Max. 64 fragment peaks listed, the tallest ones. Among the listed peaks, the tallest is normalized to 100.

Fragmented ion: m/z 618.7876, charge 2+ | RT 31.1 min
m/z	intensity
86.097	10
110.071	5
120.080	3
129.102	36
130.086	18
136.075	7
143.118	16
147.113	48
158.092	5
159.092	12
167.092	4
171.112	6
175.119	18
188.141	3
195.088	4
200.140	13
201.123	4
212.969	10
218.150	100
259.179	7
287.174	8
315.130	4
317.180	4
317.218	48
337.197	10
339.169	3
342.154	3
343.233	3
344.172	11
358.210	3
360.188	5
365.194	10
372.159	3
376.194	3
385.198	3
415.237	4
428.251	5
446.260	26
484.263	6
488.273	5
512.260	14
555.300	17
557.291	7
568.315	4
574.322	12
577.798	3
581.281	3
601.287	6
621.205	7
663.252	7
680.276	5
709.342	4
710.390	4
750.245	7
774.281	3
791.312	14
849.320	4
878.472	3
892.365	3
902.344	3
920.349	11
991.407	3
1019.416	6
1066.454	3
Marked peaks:
  147.113 y1 +K
  218.150 y2 +A
  317.218 y3 +V
  446.260 y4 +E
  574.322 y5 +Q
  1066.454 y9
  171.112 b2 +GI
  365.194 b4 +GH
  512.260 b5 +F
  663.252 b6 +C(+47.98)
  791.312 b7 +Q
  920.349 b8 +E
  1019.416 b9 +V
  129.102 y1-H2O
  130.086 y1-NH3
  201.123 y2-NH3
  428.251 y4-H2O
  557.291 y5-NH3
  774.281 b7-NH3
  902.344 b8-H2O
  143.118 a2
  200.140 a3
  337.197 a4
  484.263 a5
  892.365 a8
  167.092 int GH-CO
  195.088 int GH
  342.154 int GHF
  86.097 imm L/I
  110.071 imm H
  120.080 imm F
Proposed sequence: GIGHFC(+47.98)QEVAK
P(correct): 90%
Mods: trioxidation on C6 | Formula: C52H81N15O18S | Theoretical neutral mass: 1235.5605 Da | Mass error: +0.1 ppm | Bond coverage: 8 of 10 | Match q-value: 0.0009 | Source protein: L-serine deaminase (SDSL, A5PKH5) | Organism: Bos taurus | Precursor neutral mass: 1235.561 Da | Stretches of unproven order: G1-I2, G3-H4

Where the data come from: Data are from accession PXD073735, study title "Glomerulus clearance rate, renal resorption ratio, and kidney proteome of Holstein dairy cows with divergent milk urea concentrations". Source species: Bos taurus. Experimental condition: strain: German Holstein; material: kidney cortex and medulla; medium: total mixed ration, 15% crude protein. Protein cleavage by trypsin. The experiment used Q Exactive HF as its mass spectrometer.